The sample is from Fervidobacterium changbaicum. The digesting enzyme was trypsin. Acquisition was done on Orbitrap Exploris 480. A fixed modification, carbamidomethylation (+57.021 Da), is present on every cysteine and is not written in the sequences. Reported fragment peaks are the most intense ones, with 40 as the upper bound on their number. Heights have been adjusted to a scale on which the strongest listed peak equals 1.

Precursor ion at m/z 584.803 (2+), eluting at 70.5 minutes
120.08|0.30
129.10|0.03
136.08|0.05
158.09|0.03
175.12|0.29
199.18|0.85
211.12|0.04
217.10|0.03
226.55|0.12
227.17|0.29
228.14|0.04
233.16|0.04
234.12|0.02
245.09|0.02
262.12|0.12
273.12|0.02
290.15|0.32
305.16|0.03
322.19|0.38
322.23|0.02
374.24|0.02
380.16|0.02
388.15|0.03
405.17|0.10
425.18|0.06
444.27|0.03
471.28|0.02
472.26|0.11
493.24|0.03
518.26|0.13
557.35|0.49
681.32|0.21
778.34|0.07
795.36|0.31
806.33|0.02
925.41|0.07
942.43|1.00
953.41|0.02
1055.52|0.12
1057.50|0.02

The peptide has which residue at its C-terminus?
Arginine (R)

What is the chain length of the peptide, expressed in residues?
9 residues in total.

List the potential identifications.
IIFNYIDDR - 99%

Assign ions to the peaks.
120.08 imm. F; 136.08 imm. Y; 158.09 y1-NH3+; 175.12 y1+; 199.18 a2+; 227.17 b2+; 234.12 int(FN-CO); 262.12 int(FN); 273.12 y2-NH3+; 290.15 y2+; 374.24 b3+; 388.15 y3-NH3+; 405.17 y3+; 425.18 int(FNY); 518.26 y4+; 681.32 y5+; 778.34 y6-NH3+; 795.36 y6+; 925.41 y7-NH3+; 942.43 y7+; 1055.52 y8+

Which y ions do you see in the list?
y1, y2, y3, y4, y5, y6, y7 and y8.

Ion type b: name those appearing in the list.
b2 and b3.

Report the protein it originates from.
Chemotaxis protein (CBS1_00680, A0ABX5QQ50), residues 117 to 125.